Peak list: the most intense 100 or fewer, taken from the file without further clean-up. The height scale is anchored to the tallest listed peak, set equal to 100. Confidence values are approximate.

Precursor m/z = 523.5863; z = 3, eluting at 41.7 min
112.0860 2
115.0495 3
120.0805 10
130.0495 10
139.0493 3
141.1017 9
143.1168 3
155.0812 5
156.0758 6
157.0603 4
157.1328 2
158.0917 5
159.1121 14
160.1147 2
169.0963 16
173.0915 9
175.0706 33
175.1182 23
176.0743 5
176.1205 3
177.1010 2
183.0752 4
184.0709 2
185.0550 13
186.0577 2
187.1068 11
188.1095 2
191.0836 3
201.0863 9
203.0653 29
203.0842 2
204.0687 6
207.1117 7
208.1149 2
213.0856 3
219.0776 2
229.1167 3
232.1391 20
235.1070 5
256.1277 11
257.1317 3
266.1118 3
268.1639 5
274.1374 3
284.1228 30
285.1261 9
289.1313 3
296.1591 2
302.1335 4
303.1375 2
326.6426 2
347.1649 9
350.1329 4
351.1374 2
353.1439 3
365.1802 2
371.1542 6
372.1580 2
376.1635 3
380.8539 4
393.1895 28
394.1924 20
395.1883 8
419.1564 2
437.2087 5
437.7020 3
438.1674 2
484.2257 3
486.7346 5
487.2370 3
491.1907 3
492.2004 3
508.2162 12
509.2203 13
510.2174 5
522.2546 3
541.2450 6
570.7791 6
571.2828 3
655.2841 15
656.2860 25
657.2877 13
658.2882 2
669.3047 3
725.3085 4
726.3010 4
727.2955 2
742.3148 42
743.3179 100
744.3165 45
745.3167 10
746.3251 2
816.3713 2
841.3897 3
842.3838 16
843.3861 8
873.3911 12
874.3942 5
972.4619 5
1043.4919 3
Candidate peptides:
1) EAIDPAVGFQGHN[+0.9840]GR - 99%
Modified residues: deamidation on N13
Intensity explained: 18%
Bonds covered: 12 of 14
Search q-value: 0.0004
From protein: Succinate--CoA ligase [ADP-forming] subunit beta (sucC, A0A0K2G945)
Stretches of unproven order: E1-A2, I3-D4
Peak assignments: 112.0860 [R-NH3 immonium], 120.0805 [F immonium], 158.0917 [y1-NH3], 173.0915 [a2], 175.1182 [y1], 176.1205 [y1 isotope], 183.0752 [b2-H2O], 201.0863 [b2], 232.1391 [y2], 296.1591 [b3-H2O], 326.6426 [y6-NH3 2+], 347.1649 [y3], 484.2257 [y4], 486.7346 [y9 2+], 487.2370 [y9 2+ isotope], 541.2450 [y5], 570.7791 [y11 2+], 571.2828 [y11 2+ isotope], 669.3047 [y6], 816.3713 [y7], 873.3911 [y8], 874.3942 [y8 isotope], 972.4619 [y9], 1043.4919 [y10]

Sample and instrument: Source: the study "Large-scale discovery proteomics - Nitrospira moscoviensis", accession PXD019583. Species sampled: Nitrospira moscoviensis. The sample: run type: fraction series; strain: M-1; genome: NZ_CP011801.1; material: cells; medium: NOB mineral salts medium with nitrite; setting: membrane bioreactor, steady state; extract: soluble protein fraction, high pH reversed-phase fractionated; fraction: high pH fraction 2. The digesting enzyme was trypsin. Which instrument? Q Exactive.